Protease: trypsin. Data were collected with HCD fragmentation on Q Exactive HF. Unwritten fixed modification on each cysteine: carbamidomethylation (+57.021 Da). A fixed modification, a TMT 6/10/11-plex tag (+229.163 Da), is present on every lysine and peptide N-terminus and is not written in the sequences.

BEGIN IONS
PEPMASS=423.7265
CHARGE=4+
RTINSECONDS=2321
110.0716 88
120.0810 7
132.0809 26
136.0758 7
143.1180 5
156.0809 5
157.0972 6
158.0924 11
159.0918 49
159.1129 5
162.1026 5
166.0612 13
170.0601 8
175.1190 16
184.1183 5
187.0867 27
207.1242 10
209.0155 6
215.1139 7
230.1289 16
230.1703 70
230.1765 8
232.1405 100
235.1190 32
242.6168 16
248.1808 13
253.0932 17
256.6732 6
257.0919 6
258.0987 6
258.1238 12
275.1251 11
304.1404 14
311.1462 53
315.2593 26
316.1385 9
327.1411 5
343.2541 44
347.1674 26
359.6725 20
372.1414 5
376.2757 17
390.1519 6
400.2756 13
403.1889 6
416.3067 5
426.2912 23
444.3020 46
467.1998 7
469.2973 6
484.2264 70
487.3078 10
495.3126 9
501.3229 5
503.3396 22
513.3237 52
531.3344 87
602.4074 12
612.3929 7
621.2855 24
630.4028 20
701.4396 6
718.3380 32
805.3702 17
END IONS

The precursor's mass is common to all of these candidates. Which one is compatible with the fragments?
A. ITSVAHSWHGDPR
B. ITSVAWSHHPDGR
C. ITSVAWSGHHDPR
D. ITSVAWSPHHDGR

D, which is ITSVAWSPHHDGR.

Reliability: confident
Peak labels: [(110.0716, "Imm-H"), (158.0924, "y1-NH3+"), (159.0918, "Imm-W"), (175.1190, "y1+"), (207.1242, "int. PH-CO"), (215.1139, "y2-NH3+"), (230.1289, "int. AW-CO"), (230.1703, "cleaved tag"), (232.1405, "y2+"), (235.1190, "int. PH"), (242.6168, "y4++"), (253.0932, "int. HD"), (258.1238, "int. AW"), (275.1251, "int. HH"), (311.1462, "y5++"), (315.2593, "a1+"), (343.2541, "b1+"), (347.1674, "y3+"), (359.6725, "y6++"), (390.1519, "int. HHD"), (403.1889, "y7++"), (416.3067, "a2+"), (426.2912, "b2-H2O+"), (444.3020, "b2+"), (467.1998, "y4-NH3+"), (484.2264, "y4+"), (503.3396, "a3+"), (513.3237, "b3-H2O+"), (531.3344, "b3+"), (602.4074, "a4+"), (612.3929, "b4-H2O+"), (621.2855, "y5+"), (630.4028, "b4+"), (701.4396, "b5+"), (718.3380, "y6+"), (805.3702, "y7+")]